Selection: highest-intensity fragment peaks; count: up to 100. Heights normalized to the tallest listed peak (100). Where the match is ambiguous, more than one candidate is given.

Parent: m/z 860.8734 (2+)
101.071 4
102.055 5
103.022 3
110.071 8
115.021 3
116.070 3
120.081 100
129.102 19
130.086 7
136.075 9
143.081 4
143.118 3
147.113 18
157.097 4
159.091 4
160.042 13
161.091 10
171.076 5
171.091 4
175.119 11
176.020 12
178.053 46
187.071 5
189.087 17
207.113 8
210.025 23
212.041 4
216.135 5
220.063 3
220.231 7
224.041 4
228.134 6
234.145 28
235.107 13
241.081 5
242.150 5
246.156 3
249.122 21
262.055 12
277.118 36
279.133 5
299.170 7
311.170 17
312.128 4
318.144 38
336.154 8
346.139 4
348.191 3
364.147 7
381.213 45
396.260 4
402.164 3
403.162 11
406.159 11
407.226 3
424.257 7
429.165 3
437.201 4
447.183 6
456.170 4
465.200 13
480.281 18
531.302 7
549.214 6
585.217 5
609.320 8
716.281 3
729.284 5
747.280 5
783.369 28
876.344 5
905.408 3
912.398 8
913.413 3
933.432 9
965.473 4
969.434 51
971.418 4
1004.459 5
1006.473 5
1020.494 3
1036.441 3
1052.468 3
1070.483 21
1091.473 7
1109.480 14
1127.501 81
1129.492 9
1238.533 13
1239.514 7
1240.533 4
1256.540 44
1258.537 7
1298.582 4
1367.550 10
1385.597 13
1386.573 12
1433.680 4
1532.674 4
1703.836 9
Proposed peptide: TSFEEGTGEC[+71.0371]EVFSK (probable)
Chemical formula: C73H109N17O29S
Mass error: +1.4 ppm
Intensity explained: 63%
Bonds covered: 12 of 14
From protein: Heat shock 70 kDa protein 4L (Hspa4l, P48722)
Residues: 408-422
Measured neutral mass: 1719.732 Da
Identified fragments: 102.055 -> imm. E; 120.081 -> imm. F; 129.102 -> y1-H2O; 130.086 -> y1-NH3; 147.113 -> y1; 161.091 -> a2; 171.076 -> b2-H2O; 187.071 -> EG internal; 189.087 -> b2; 207.113 -> SF-CO internal; 216.135 -> y2-H2O; 234.145 -> y2; 235.107 -> SF internal; 249.122 -> FE-CO internal; 277.118 -> FE internal; 318.144 -> b3-H2O; 336.154 -> b3; 346.139 -> SFE-H2O internal; 364.147 -> SFE internal; 381.213 -> y3; 403.162 -> C[+71.0371]EV internal; 406.159 -> FEE internal; 437.201 -> a4; 447.183 -> b4-H2O; 465.200 -> b4; 480.281 -> y4; 609.320 -> y5; 783.369 -> y6; 969.434 -> y8; 1052.468 -> y9-H2O; 1070.483 -> y9; 1127.501 -> y10; 1238.533 -> y11-H2O; 1239.514 -> y11-NH3; 1256.540 -> y11; 1385.597 -> y12

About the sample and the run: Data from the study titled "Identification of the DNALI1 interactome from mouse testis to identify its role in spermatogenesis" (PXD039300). The sample was taken from Mus musculus. Conditions of this sample: material: testis; genotype: Dnali1 knockout; treatment: anti-DNALI1 immunoprecipitation; extract: anti-DNALI1 immunoprecipitate; method: Orbitrap Fusion HCD DDA. Digested with trypsin. Where isotope peaks gave a fragment's charge, it was converted to its singly charged m/z.